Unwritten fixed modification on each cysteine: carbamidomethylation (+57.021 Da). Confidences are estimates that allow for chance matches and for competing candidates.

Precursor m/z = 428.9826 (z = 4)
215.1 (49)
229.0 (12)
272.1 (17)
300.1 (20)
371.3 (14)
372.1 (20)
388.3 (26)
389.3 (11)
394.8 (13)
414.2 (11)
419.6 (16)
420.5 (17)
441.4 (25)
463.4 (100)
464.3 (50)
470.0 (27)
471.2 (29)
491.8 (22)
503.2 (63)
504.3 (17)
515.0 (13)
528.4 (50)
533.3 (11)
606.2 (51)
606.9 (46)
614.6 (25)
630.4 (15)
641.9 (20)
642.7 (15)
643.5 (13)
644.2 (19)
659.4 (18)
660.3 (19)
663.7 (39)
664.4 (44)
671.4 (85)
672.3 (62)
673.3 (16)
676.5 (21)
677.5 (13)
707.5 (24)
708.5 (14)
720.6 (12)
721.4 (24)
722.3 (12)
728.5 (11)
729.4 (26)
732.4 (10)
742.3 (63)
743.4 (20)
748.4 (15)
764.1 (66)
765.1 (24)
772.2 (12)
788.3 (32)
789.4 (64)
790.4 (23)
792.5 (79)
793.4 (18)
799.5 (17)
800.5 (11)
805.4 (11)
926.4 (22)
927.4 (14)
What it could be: {"VASIDREHGFVNAIGK": "99%"}
Modified residues: none; Molecular formula: C75H121N23O23; Mass error: +0.4 ppm; Intensity explained: 44%; Bond coverage: 12 of 15; Source protein: rRNA biogenesis protein RRP5 (RRP5, Q05022); Position in protein: 1060-1075; Taxon: Saccharomyces cerevisiae; Precursor neutral mass: 1711.901 Da; Order not fixed by the main ion series: F10-N12, I14-G15
Marked peaks:
mz,ion
300.1,y3-NH3
372.1,z4
388.3,c4 or y4
463.4,c8²⁺
491.8,c9²⁺
503.2,c5
528.4,z10²⁺
606.2,z11²⁺ or b11²⁺
659.4,c6
663.7,z12²⁺
707.5,c13²⁺
720.6,z13²⁺
728.5,y13²⁺
732.4,z7
748.4,y7
764.1,c14²⁺ or z14²⁺
772.2,y14²⁺
788.3,c7
789.4,z8
792.5,c15²⁺
799.5,z15²⁺
805.4,y8
926.4,z9

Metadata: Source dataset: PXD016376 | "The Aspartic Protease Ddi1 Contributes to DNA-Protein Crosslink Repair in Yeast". Sample from Saccharomyces cerevisiae. Experimental condition: material: chromatin fraction. Enzyme used for proteolysis: trypsin. MS2 spectra: EThcD, acquired on Orbitrap Fusion. Fragment m/z values are accurate only to about 0.5.